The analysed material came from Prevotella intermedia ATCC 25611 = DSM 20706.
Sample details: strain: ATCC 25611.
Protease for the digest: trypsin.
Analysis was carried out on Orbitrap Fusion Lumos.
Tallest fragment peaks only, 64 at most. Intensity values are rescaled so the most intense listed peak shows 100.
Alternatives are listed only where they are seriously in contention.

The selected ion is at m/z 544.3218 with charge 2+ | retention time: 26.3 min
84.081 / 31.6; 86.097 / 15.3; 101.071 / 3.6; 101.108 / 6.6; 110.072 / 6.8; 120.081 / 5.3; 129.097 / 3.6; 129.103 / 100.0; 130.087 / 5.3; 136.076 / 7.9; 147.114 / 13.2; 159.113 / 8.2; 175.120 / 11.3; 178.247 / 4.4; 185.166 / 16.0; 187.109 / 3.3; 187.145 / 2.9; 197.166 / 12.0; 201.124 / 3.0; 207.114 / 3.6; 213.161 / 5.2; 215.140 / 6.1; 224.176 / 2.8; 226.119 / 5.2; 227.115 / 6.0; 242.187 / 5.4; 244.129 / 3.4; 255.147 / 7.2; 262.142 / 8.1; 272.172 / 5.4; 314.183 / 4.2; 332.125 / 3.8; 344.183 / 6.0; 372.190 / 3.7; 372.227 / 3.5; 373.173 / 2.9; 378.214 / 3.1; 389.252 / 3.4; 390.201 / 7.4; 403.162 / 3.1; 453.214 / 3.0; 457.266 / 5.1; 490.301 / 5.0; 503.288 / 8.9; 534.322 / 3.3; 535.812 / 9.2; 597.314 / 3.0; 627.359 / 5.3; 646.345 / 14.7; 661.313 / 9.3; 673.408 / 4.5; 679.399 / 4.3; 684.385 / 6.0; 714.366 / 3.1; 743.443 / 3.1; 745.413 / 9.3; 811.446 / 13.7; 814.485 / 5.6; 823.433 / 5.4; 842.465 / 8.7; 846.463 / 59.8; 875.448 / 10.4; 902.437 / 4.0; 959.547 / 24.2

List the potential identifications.
KITVE[Methyl]LQDK
Confidence: good, 90%

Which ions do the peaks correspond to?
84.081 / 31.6 imm K-NH3; 86.097 / 15.3 imm L/I; 101.071 / 3.6 imm Q; 101.108 / 6.6 a1; 110.072 / 6.8 unknown; 120.081 / 5.3 unknown; 129.097 / 3.6 unknown; 129.103 / 100.0 y1-H2O; 130.087 / 5.3 y1-NH3; 136.076 / 7.9 unknown; 147.114 / 13.2 y1; 159.113 / 8.2 unknown; 175.120 / 11.3 unknown; 178.247 / 4.4 unknown; 185.166 / 16.0 unknown; 187.109 / 3.3 unknown; 187.145 / 2.9 unknown; 197.166 / 12.0 unknown; 201.124 / 3.0 unknown; 207.114 / 3.6 unknown; 213.161 / 5.2 unknown; 215.140 / 6.1 unknown; 224.176 / 2.8 b2-H2O; 226.119 / 5.2 unknown; 227.115 / 6.0 unknown; 242.187 / 5.4 b2; 244.129 / 3.4 y2-H2O; 255.147 / 7.2 unknown; 262.142 / 8.1 y2; 272.172 / 5.4 unknown; 314.183 / 4.2 unknown; 332.125 / 3.8 unknown; 344.183 / 6.0 int(TVE[Methyl]); 372.190 / 3.7 y3-H2O; 372.227 / 3.5 unknown; 373.173 / 2.9 y3-NH3; 378.214 / 3.1 unknown; 389.252 / 3.4 unknown; 390.201 / 7.4 y3; 403.162 / 3.1 unknown; 453.214 / 3.0 unknown; 457.266 / 5.1 int(ITVE[Methyl]); 490.301 / 5.0 unknown; 503.288 / 8.9 y4; 534.322 / 3.3 unknown; 535.812 / 9.2 p-NH3²⁺; 597.314 / 3.0 unknown; 627.359 / 5.3 unknown; 646.345 / 14.7 y5; 661.313 / 9.3 unknown; 673.408 / 4.5 unknown; 679.399 / 4.3 unknown; 684.385 / 6.0 unknown; 714.366 / 3.1 unknown; 743.443 / 3.1 unknown; 745.413 / 9.3 y6; 811.446 / 13.7 unknown; 814.485 / 5.6 unknown; 823.433 / 5.4 unknown; 842.465 / 8.7 unknown; 846.463 / 59.8 y7; 875.448 / 10.4 unknown; 902.437 / 4.0 unknown; 959.547 / 24.2 y8

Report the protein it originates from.
SbsA Ig-like domain-containing protein (CTM46_01715, A0A2D3LI35), residues 99 to 107 (shared; other genes: 13).